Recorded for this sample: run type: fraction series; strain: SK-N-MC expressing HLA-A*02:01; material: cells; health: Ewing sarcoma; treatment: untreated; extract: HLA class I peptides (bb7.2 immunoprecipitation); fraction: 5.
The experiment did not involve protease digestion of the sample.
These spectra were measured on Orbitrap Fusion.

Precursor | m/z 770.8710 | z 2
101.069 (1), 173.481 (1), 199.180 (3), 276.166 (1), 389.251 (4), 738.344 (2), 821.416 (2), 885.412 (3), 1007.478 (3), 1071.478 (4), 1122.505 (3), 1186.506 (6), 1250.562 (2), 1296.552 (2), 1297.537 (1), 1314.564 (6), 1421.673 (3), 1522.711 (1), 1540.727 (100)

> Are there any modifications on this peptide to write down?
Yes, list oxidation on M9.

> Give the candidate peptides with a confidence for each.
LLQDGEFSM[Oxidation]DLRT
P(correct): 99%

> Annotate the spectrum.
101.069 imm(Q); 199.180 a2; 276.166 y2; 389.251 y3; 738.344 y6; 821.416 y7-CH4SO; 885.412 y7; 1007.478 y9-CH4SO; 1071.478 y9; 1122.505 y10-CH4SO; 1186.506 y10; 1250.562 y11-CH4SO; 1296.552 y11-H2O; 1297.537 y11-NH3; 1314.564 y11; 1421.673 b12; 1540.727 prec

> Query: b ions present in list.
b12.

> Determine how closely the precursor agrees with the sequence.
Expected m/z 770.8692; deviation +2.3 ppm.

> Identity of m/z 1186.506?
Ion: y10. m/z: 1186.506. Corresponds to the last 10 residues (DGEFSMDLRT), charge 1+.

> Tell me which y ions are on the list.
y2, y3, y6, y7, y9, y10 and y11.